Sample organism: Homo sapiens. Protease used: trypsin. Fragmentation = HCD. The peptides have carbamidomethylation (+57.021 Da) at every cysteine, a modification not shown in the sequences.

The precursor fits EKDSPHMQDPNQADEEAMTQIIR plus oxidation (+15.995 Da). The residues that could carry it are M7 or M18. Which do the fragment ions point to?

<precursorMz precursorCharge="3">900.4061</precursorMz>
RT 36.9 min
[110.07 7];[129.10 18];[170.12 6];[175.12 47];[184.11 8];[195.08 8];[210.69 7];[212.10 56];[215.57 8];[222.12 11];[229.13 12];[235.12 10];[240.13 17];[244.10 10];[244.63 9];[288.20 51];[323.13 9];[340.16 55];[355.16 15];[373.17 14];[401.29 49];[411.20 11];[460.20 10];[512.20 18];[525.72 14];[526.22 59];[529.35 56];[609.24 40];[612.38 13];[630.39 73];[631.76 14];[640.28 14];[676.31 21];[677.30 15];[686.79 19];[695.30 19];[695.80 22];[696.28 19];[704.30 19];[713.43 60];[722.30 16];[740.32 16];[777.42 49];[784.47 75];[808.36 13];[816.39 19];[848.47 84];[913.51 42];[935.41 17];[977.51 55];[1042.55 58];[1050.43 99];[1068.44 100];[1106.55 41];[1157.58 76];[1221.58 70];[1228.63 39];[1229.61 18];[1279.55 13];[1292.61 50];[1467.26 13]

The signal assigned to y7 at 848.47, b9 at 1068.44 and y10 at 1221.58 is compatible with M18 and not with M7. The modified site is M18, giving EKDSPHMQDPNQADEEAM[Oxidation]TQIIR.

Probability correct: 0.99
Peak identities: 110.07 H immonium, 175.12 y1, 184.11 int PN-28, 212.10 int PN, 235.12 int PH, 240.13 b2-18, 288.20 y2, 340.16 int PNQ, 355.16 b3-18, 373.17 b3, 401.29 y3, 411.20 int PNQA, 460.20 b4, 512.20 int HMQD, 525.72 b9-18^2, 526.22 int PNQAD, 529.35 y4, 609.24 int PHMQD, 612.38 y5-18, 630.39 y5, 631.76 b11-17^2, 640.28 b11^2, 676.31 b6-18, 677.30 b6-17, 695.30 b12-18^2, 695.80 b12-17^2, 704.30 b12^2, 713.43 y6-64, 777.42 y6, 784.47 y7-64, 816.39 y14^2, 848.47 y7, 913.51 y8-64, 935.41 b8-18, 977.51 y8, 1042.55 y9-64, 1050.43 b9-18, 1068.44 b9, 1106.55 y9, 1157.58 y10-64, 1221.58 y10, 1279.55 b11, 1292.61 y11